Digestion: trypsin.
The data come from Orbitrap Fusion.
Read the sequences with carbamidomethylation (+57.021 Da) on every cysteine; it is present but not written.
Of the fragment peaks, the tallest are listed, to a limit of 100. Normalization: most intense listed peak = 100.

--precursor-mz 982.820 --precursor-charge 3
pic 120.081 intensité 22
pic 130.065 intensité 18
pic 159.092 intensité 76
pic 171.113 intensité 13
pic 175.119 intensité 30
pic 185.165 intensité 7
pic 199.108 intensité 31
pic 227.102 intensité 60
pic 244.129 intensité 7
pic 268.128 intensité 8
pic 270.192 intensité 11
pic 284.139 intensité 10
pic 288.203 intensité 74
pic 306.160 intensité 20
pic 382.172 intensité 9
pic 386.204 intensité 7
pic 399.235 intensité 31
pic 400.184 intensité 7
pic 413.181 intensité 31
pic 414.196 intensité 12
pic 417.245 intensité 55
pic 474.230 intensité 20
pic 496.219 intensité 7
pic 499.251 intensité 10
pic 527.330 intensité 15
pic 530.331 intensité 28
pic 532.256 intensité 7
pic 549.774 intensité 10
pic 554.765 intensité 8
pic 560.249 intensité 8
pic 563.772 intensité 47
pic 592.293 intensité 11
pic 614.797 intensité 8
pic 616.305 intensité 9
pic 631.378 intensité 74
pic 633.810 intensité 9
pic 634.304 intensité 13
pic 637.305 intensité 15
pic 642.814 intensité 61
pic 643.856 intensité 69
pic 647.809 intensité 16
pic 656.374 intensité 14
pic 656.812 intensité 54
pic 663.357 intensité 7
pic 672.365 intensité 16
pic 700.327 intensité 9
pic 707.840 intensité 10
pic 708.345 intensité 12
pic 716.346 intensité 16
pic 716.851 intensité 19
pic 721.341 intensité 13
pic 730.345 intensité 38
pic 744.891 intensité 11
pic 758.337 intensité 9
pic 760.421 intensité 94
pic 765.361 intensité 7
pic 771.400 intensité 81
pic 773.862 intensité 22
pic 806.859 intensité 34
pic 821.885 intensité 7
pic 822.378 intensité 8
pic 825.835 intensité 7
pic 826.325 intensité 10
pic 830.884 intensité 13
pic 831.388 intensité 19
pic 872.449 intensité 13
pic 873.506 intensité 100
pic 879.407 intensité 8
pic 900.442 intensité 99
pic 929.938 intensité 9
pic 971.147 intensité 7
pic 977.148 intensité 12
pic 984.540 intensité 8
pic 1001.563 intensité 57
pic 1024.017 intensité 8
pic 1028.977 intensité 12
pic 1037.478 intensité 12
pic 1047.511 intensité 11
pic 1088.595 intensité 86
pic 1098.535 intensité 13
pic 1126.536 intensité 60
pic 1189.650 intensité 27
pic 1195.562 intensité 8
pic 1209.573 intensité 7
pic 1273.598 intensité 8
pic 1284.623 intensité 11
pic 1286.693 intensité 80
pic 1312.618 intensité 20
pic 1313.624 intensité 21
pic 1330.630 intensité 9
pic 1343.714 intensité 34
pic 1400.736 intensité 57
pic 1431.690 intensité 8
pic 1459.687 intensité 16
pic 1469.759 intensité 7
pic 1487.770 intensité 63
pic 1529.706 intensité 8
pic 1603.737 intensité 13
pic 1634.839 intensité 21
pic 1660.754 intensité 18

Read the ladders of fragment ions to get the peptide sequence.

The precursor sits at m/z 982.820 with charge 3+, so the neutral mass is 2945.438 Da.

Start at 19.018 (water plus a proton) and follow the y series from the C-terminus:
y1 175.119: +156.101 = R
y2 288.203: +113.084 = L/I
y3 417.245: +129.042 = E
y4 530.331: +113.086 = L/I
y5 631.378: +101.047 = T
y6 760.421: +129.043 = E
y7 873.506: +113.085 = L/I
y8 1001.563: +128.057 = Q
y9 1088.595: +87.032 = S
y10 1189.650: +101.055 = T
y11 1286.693: +97.043 = P
y12 1343.714: +57.021 = G
y13 1400.736: +57.022 = G
y14 1487.770: +87.034 = S
y15 1634.839: +147.069 = F
From the last y ion to the whole peptide (MH+): 1311.61 = an open gap

b series, reading in from the N-terminus, initial value a proton (1.007):
b2 270.192: +269.185 = tentatively L/I + R, order unknown
b3 399.235: +129.043 = E
b4 527.330: +128.095 = K
b5 656.374: +129.044 = E
b6 771.400: +115.026 = D
b7 900.442: +129.042 = E
b9 1126.536: +226.094 = tentatively E + P, order unknown
b10 1312.618: +186.082 = W
b11 1459.687: +147.069 = F
b13 1603.737: +144.050 = tentatively G + S, order unknown
b14 1660.754: +57.017 = G

Partial sequence: <gap 269.185>EKEDE<gap 226.094>WFSGGPTSQLETLELR. Any L could be I.

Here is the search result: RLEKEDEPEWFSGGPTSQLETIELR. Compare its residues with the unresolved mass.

- RL: calculated 269.185, observed 269.185
- PE: calculated 226.095, observed 226.094
Total: 2945.441 Da calculated, 2945.438 Da from the precursor.

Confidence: 99%
Explained peaks: 120.081 = immonium F, 159.092 = immonium W, 171.113 = internal-PT-CO, 175.119 = y_1+, 199.108 = internal-PT, 227.102 = internal-EP, 270.192 = b_2+, 288.203 = y_2+, 386.204 = b_6++, 399.235 = b_3+, 413.181 = internal-PEW, 414.196 = internal-PTSQ, 417.245 = y_3+, 499.251 = b_8++, 527.330 = b_4+, 530.331 = y_4+, 554.765 = b_9-H2O++, 560.249 = internal-PEWF, 563.772 = b_9++, 631.378 = y_5+, 643.856 = y_11++, 647.809 = b_10-H2O++, 656.374 = b_5+, 656.812 = b_10++, 663.357 = y_12-H2O++, 672.365 = y_12++, 721.341 = b_11-H2O++, 730.345 = b_11++, 760.421 = y_6+, 771.400 = b_6+, 773.862 = b_12++, 821.885 = b_14-H2O++, 822.378 = b_14-NH3++, 830.884 = b_14++, 831.388 = b_14++ isotope, 872.449 = a_7+, 873.506 = y_7+, 879.407 = b_15++, 900.442 = b_7+, 929.938 = b_16++, 977.148 = precursor-NH3+++, 984.540 = y_8-NH3+, 1001.563 = y_8+, 1024.017 = y_18++, 1037.478 = b_18++, 1088.595 = y_9+, 1126.536 = b_9+, 1189.650 = y_10+, 1284.623 = a_10+, 1286.693 = y_11+, 1312.618 = b_10+, 1313.624 = b_10+ isotope, 1330.630 = y_23-NH3++, 1343.714 = y_12+, 1400.736 = y_13+, 1431.690 = a_11+, 1459.687 = b_11+, 1469.759 = y_14-H2O+, 1487.770 = y_14+, 1603.737 = b_13+, 1634.839 = y_15+, 1660.754 = b_14+